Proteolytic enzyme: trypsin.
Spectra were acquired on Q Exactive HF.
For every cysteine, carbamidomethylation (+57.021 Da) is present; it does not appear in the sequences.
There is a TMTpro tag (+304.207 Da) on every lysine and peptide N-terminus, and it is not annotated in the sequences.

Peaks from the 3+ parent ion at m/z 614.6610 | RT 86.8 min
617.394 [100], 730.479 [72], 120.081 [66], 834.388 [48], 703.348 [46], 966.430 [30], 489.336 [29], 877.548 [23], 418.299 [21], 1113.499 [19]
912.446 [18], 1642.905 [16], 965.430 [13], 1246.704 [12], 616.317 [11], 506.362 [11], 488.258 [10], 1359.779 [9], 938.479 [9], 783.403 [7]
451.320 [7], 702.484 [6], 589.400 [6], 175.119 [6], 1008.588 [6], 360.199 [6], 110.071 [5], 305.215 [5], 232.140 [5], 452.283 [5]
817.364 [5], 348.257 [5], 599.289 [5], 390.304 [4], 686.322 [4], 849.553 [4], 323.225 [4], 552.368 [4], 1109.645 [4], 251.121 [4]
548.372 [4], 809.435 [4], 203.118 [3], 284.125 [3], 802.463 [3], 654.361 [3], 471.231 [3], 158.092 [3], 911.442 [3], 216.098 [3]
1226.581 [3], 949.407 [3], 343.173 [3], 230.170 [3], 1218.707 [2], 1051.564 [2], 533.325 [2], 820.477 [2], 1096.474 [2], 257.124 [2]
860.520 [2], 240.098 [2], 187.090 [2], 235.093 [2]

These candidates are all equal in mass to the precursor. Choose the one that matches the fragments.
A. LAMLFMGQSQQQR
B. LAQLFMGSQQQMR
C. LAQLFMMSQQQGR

C, namely LAQLFMMSQQQGR. Counting the matched b and y ions gives 3 for A, 9 for B and 14 for C.

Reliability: 99%
Peak labels: 175.119 y1, 232.140 y2, 360.199 y3, 488.258 y4, 616.317 y5, 703.348 y6, 834.388 y7, 965.430 y8, 418.299 b1, 489.336 b2, 617.394 b3, 730.479 b4, 877.548 b5, 1008.588 b6, 158.092 y1-17, 343.173 y3-17, 471.231 y4-17, 599.289 y5-17, 686.322 y6-17, 817.364 y7-17, 860.520 b5-17, 390.304 a1, 589.400 a3, 702.484 a4, 849.553 a5, 216.098 internal SQ, 257.124 internal QQ, 120.081 immonium F, 305.215 tag ion